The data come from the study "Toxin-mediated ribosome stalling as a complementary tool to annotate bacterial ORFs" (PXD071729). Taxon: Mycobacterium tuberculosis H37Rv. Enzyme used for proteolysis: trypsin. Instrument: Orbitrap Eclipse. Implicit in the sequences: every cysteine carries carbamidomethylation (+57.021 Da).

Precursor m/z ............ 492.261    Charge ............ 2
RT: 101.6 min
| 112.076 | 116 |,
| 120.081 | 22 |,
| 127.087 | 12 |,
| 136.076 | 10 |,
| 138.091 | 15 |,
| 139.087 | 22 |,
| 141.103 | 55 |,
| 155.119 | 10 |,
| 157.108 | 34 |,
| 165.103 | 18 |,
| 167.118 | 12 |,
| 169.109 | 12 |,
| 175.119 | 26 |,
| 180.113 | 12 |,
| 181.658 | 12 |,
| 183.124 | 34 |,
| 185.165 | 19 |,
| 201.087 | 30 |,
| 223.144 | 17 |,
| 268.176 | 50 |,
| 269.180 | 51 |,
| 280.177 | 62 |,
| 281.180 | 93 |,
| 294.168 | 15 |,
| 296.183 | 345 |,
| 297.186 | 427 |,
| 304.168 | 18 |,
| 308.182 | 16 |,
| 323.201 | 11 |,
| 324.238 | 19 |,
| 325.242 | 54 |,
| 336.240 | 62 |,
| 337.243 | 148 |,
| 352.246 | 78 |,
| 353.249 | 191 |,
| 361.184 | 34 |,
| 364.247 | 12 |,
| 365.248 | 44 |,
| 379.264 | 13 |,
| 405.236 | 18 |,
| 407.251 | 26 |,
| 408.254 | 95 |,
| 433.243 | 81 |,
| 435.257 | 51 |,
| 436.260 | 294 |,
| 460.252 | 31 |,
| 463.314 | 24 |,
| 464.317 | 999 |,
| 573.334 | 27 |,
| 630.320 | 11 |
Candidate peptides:
1) [Gln->pyro-Glu]-QVAELVADR | fairly high, 90%
Theoretical neutral mass: 982.5084 Da
Matched intensity: 4%
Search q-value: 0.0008
Protein's organism: Mycobacterium tuberculosis
Precursor neutral mass: 982.507 Da
Residues the ladder does not order: Q1-E4, A7-D8
Explained peaks:
m/z 157.108: y1-H2O
m/z 175.119: y1
m/z 361.184: y3
m/z 460.252: y4
m/z 573.334: y5